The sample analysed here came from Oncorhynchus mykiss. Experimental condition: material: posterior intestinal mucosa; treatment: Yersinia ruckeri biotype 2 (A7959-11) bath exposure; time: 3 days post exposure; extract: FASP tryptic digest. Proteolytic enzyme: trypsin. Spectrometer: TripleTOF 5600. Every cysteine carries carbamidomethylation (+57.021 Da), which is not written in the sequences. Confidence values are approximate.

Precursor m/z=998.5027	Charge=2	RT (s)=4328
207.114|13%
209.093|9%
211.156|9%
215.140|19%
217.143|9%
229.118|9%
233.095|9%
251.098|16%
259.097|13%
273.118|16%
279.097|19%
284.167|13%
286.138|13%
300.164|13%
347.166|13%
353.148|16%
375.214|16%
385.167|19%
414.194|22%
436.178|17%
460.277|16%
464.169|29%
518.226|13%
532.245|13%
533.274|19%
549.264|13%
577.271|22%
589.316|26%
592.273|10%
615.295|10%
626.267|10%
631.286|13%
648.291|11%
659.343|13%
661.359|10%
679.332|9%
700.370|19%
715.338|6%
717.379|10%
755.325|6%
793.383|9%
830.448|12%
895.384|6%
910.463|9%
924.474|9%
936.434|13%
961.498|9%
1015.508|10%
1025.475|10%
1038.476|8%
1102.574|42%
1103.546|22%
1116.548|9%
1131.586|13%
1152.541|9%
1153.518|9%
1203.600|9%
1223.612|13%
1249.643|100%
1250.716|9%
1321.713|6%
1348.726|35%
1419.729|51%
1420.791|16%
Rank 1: YDGQIAVFGSQLQEELAK [99%]
Explained intensity: 42% | Bond coverage: 11 of 17 | Neutral mass: 1994.991 Da | Residues whose order the peaks leave open: Y1-D2, G3-Q4, G9-S10, E15-K18
Fragment assignments: 251.10 -> a2, 273.12 -> int. GSQ, 279.10 -> b2, 460.28 -> y4, 464.17 -> b4, 549.26 -> a5, 577.27 -> b5, 589.32 -> y5, 648.29 -> b6, 717.38 -> y6, 830.45 -> y7, 1038.48 -> b10, 1102.57 -> y10, 1249.64 -> y11, 1348.73 -> y12, 1419.73 -> y13